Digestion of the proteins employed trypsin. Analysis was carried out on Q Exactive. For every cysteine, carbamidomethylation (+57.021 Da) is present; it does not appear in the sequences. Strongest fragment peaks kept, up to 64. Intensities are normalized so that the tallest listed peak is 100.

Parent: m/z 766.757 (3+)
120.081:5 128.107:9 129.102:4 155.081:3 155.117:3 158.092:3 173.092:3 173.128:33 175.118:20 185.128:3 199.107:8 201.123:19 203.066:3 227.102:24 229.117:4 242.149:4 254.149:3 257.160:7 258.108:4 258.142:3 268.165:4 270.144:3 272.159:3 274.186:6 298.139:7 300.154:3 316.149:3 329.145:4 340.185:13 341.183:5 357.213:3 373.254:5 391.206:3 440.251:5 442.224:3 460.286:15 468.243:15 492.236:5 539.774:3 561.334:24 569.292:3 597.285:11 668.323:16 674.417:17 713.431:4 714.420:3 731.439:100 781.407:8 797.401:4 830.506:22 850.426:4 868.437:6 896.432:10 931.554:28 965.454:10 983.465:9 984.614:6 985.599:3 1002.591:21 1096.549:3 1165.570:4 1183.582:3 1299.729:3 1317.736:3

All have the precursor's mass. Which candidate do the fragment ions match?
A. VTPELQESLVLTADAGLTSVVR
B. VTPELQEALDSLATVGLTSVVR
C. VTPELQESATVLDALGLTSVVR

B, namely VTPELQEALDSLATVGLTSVVR. Matched b and y ions: 9 for A, 16 for B and 9 for C.

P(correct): 99%
Annotated peaks:
155.081,internal-AT-H2O
158.092,y1-NH3
173.092,internal-AT
173.128,a2
175.118,y1
185.128,internal-AL
199.107,internal-TP
201.123,b2
203.066,internal-DS
227.102,internal-PE
229.117,internal-LD
242.149,internal-LQ
254.149,internal-SLA-H2O
257.160,y2-NH3
258.108,internal-QE
258.142,internal-TVG
272.159,internal-SLA
274.186,y2
298.139,internal-LDS-H2O
300.154,internal-ALD
316.149,internal-LDS
329.145,internal-QEA
340.185,internal-PEL
373.254,y3
460.286,y4
468.243,internal-PELQ
561.334,y5
597.285,internal-PELQE
668.323,internal-PELQEA
674.417,y6
713.431,y7-H2O
731.439,y7
797.401,b7
830.506,y8
850.426,b8-H2O
868.437,b8
931.554,y9
1002.591,y10
1096.549,b10
1165.570,b11-H2O
1183.582,b11
1299.729,y13-H2O
1317.736,y13